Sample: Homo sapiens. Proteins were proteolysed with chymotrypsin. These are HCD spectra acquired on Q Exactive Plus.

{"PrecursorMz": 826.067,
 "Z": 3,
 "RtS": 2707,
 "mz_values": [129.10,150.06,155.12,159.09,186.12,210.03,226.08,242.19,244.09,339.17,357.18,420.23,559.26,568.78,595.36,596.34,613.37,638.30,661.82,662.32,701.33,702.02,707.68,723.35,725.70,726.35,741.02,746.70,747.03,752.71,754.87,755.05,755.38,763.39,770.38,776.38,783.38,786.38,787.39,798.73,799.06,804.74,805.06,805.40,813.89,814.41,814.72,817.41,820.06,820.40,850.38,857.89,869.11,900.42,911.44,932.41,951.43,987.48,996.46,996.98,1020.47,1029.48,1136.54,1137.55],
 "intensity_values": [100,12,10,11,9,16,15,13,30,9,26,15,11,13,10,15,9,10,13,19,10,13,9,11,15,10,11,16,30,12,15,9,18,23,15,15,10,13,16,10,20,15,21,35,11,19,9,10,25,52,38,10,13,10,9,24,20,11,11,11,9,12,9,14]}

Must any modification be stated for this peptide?
Yes, the following: oxidation on M18.

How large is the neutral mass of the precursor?
2475.179 Da; that is (m/z − 1.00728) times 3.

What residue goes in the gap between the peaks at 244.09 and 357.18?
The interval measures 113.09 and matches leucine or isoleucine (L/I), residue mass 113.08.

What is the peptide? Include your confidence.
QDIKKPAEDEWGKTPDAM[Oxidation]KAAM (prob. 0.99)

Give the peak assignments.
150.06 = y1 | 159.09 = immonium W | 186.12 = int GK | 226.08 = b2-H2O | 242.19 = int IK | 244.09 = b2 | 339.17 = b3-H2O | 357.18 = b3 | 420.23 = y4 | 559.26 = int PDAM[Oxidation]K | 568.78 = y11^2+ | 595.36 = b5-H2O | 596.34 = b5-NH3 | 613.37 = b5 | 638.30 = y6 | 661.82 = y12^2+ | 662.32 = b11-NH3^2+ | 726.35 = y13^2+ | 754.87 = b13-NH3^2+ | 755.38 = b13-NH3^2+ isotope | 763.39 = b13^2+ | 783.38 = y21^3+ | 786.38 = y8-CH4SO | 805.40 = b14-NH3^2+ | 820.06 = p-H2O^3+ | 820.40 = p-NH3^3+ | 850.38 = y8 | 911.44 = b16-NH3^2+ | 932.41 = y17^2+ | 951.43 = y9 | 996.46 = y18^2+ | 1020.47 = b18-NH3^2+ | 1136.54 = y11 | 1137.55 = b10-NH3